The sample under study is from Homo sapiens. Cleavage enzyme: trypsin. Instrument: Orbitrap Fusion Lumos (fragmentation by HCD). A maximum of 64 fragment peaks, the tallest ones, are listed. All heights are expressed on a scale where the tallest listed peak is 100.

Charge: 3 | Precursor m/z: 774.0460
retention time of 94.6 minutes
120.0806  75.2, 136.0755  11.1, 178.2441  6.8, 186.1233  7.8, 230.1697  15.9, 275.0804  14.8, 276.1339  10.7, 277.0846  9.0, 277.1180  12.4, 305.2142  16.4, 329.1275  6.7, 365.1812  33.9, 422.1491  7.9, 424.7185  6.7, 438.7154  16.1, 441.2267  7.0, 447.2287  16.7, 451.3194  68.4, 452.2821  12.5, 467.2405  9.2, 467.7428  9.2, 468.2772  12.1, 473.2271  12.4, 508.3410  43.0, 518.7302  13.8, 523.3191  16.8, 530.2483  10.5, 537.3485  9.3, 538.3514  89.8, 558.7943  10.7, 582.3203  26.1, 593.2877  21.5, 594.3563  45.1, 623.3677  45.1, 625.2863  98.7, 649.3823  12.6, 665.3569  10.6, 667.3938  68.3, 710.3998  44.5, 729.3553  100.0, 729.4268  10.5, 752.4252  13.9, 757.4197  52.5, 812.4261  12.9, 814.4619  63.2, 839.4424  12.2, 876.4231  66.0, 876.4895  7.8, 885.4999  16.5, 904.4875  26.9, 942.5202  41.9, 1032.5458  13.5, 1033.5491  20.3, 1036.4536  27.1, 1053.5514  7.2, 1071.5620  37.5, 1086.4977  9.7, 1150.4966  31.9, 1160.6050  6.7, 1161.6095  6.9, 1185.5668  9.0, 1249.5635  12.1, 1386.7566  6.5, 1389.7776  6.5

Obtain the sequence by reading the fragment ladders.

Converting the precursor at m/z 774.0460 (3+) to neutral mass gives 2319.116 Da.

y series, reading in from the C-terminus, initial value water plus a proton (19.018):
y1 451.3194: +432.3016 = K(+304.21)
y2 538.3514: +87.0320 = S
y3 667.3938: +129.0424 = E
y4 814.4619: +147.0681 = F
y5 885.4999: +71.0380 = A
y6 942.5202: +57.0203 = G
y7 1071.5620: +129.0418 = E
MH+ - last y ion: 1248.56 = unidentified residues

b fragments, read from the N-terminus, starting with one proton (1.007):
b1 468.2772: +467.2699 = Y with the terminal +304.21
b? 582.3203: +114.0431 = maybe N, or G + G
b? 729.3553: +147.0350 = M(+15.99)
b? 876.4231: +147.0678 = F
b? 1036.4536: +160.0305 = C(+57.02)
b? 1150.4966: +114.0430 = N
b? 1249.5635: +99.0669 = V

Result: [TMTpro]-Y[114.0431 Da]M[Oxidation]FC[Carbamidomethyl]NVEGAFESK[TMTpro], incomplete where a mass is shown.

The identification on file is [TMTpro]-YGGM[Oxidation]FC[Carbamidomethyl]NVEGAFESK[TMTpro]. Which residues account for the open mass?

Gap 114.0431 -> GG (114.043)
The whole peptide comes to 2319.116 Da, against 2319.116 measured.

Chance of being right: 99%
Annotated peaks: 451.3194 [y1], 538.3514 [y2], 667.3938 [y3], 814.4619 [y4], 885.4999 [y5], 942.5202 [y6], 1071.5620 [y7], 468.2772 [b1], 582.3203 [b3], 729.3553 [b4], 876.4231 [b5], 1036.4536 [b6], 1150.4966 [b7], 1249.5635 [b8], 649.3823 [y3-H2O], 1053.5514 [y7-H2O], 665.3569 [b4-CH4SO], 812.4261 [b5-CH4SO], 1086.4977 [b7-CH4SO], 1185.5668 [b8-CH4SO], 275.0804 [internal-C[Carbamidomethyl]N], 276.1339 [internal-GAF], 277.1180 [internal-FE], 422.1491 [internal-FC[Carbamidomethyl]N], 120.0806 [immonium F], 136.0755 [immonium Y], 305.2142 [whole tag]